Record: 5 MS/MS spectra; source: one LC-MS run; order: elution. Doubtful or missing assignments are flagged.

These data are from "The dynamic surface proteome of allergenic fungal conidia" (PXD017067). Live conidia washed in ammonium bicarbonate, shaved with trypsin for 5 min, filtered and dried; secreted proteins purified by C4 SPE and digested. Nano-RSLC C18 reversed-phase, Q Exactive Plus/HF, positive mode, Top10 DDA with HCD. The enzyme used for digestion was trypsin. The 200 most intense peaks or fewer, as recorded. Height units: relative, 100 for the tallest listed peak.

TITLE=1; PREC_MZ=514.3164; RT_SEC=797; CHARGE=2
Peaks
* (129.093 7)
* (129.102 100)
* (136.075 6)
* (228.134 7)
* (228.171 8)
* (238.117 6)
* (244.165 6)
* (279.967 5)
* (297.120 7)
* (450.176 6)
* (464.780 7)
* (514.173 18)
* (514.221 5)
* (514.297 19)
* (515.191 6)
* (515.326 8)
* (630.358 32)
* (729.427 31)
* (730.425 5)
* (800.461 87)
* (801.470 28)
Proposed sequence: KVAAALGLER [possible]
Neutral mass: 1026.618 Da
Fragment ions:
228.171,b2
729.427,y7
730.425,y7 iso1
800.461,y8
801.470,y8 iso1

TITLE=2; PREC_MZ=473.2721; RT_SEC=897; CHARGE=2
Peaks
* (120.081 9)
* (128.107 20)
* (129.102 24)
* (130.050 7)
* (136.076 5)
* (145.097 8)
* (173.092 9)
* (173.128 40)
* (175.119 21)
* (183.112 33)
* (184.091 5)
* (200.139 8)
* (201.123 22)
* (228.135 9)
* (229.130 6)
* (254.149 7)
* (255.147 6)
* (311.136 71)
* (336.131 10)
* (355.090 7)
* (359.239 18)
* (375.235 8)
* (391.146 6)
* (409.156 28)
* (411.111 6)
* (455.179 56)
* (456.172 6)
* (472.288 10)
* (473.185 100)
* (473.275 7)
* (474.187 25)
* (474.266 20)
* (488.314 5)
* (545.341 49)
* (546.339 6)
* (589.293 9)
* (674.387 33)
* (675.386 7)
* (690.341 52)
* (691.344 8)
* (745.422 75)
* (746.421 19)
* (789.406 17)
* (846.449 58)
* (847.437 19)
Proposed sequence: VTAEGLTVR [confident]
Chemical formula: C40H72N12O14
Calculated mass: 944.5291 Da
Matched intensity: 33%
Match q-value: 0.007
Neutral mass: 944.530 Da
Fragment ions:
173.128,a2
175.119,y1
183.112,b2-H2O
201.123,b2
254.149,b3-H2O
375.235,y3
473.275,parent^2
488.314,y4
545.341,y5
674.387,y6
675.386,y6 iso1
745.422,y7
746.421,y7 iso1

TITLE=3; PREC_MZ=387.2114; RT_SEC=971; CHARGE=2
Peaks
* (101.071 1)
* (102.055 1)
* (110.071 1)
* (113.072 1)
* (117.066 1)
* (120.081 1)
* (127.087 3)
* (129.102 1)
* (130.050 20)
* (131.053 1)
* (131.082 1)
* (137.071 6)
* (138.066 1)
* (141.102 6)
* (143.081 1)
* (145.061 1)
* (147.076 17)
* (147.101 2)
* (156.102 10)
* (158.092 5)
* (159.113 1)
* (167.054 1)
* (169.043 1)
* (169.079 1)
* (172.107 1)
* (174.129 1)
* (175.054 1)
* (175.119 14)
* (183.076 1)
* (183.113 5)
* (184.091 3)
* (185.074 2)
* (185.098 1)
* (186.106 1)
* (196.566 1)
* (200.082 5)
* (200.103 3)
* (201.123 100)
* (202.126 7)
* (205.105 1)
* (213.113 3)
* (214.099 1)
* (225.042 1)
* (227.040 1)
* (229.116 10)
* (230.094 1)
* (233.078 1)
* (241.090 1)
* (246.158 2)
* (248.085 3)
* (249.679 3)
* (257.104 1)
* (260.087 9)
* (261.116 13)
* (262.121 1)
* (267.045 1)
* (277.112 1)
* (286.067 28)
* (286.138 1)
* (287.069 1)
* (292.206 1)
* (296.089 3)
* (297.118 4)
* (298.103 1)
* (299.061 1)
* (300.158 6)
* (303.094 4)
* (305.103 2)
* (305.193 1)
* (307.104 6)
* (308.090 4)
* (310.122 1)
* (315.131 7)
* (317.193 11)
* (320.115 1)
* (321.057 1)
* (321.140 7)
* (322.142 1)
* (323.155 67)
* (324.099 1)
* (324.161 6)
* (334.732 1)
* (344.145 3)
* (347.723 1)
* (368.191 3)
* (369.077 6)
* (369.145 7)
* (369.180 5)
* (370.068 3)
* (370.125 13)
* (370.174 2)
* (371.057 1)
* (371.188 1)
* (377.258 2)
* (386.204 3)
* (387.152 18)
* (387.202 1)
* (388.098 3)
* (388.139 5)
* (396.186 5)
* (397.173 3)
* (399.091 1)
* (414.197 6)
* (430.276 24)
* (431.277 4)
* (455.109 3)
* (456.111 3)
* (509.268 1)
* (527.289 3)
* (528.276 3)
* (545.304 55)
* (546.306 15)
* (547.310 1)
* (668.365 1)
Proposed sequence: DIDLAAR [possible]
Neutral mass: 772.408 Da
Fragment ions:
143.081,internal-AA
158.092,y1-NH3
175.119,y1
201.123,a2
202.126,a2 iso1
229.116,b2
246.158,y2
317.193,y3
344.145,b3
430.276,y4
431.277,y4 iso1
527.289,y5-H2O
545.304,y5
546.306,y5 iso1
547.310,y5 iso2

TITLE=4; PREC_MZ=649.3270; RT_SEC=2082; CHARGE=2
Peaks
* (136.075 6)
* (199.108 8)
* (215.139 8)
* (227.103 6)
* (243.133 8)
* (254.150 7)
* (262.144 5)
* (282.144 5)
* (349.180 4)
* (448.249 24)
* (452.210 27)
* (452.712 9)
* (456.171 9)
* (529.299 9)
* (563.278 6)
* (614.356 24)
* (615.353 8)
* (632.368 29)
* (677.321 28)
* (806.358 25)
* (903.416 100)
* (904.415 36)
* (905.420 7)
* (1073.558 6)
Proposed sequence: no peptide assigned
Neutral mass: 1296.639 Da

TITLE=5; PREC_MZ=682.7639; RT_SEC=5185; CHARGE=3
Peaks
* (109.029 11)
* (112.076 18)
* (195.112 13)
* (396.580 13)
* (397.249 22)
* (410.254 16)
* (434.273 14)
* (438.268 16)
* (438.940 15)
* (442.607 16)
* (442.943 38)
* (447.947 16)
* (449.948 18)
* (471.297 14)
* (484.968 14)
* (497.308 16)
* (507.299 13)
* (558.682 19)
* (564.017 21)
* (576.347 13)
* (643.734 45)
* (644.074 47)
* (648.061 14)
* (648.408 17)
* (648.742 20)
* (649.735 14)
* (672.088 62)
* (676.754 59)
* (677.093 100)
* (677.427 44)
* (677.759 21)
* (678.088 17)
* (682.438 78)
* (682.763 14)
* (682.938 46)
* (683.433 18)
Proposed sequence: no reliable match
Neutral mass: 2045.270 Da